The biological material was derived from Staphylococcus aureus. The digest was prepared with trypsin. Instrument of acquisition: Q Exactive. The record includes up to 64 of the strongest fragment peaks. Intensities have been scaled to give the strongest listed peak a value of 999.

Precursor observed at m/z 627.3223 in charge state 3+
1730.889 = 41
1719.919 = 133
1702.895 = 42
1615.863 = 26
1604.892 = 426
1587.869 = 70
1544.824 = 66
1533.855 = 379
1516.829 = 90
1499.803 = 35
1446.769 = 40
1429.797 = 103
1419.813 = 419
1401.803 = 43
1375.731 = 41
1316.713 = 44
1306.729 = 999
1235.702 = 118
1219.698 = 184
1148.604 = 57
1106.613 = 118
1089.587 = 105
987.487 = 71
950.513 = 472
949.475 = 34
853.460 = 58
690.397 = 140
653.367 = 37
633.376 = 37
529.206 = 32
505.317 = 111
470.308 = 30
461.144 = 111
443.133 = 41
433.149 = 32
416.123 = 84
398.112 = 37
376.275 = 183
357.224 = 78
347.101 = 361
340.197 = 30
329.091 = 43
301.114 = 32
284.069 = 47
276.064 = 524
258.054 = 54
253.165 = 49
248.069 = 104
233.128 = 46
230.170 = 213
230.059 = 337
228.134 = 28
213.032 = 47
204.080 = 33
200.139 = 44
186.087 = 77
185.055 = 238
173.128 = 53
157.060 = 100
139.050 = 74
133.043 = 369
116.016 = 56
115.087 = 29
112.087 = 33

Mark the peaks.
112.087 [imm. R-NH3], 133.043 [a1], 186.087 [internal AN], 200.139 [internal NI-CO], 228.134 [internal NI], 230.170 [cleaved tag], 248.069 [a2], 253.165 [y2++], 258.054 [b2-H2O], 276.064 [b2], 301.114 [internal DAN], 329.091 [b3-H2O], 347.101 [b3], 357.224 [internal SLR], 376.275 [y1], 433.149 [a4], 443.133 [b4-H2O], 461.144 [b4], 470.308 [internal ISLR], 505.317 [y2], 633.376 [y3], 690.397 [y4], 853.460 [y5], 950.513 [y6], 1089.587 [y7-NH3], 1106.613 [y7], 1219.698 [y8], 1306.729 [y9], 1401.803 [y10-H2O], 1419.813 [y10], 1516.829 [y11-NH3], 1533.855 [y11], 1587.869 [y12-NH3], 1604.892 [y12], 1702.895 [y13-NH3], 1719.919 [y13]

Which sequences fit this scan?
C(cam)DANISLRPYGQEK(tmt) (confidence 0.99)

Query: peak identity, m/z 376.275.
Assignment for m/z 376.275: y1, i.e. the last residue (K), charge 1+.

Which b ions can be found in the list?
b2, b3 and b4.

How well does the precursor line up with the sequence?
Theoretical m/z = 627.3226, thus error = -0.5 ppm.

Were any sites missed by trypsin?
No site was missed.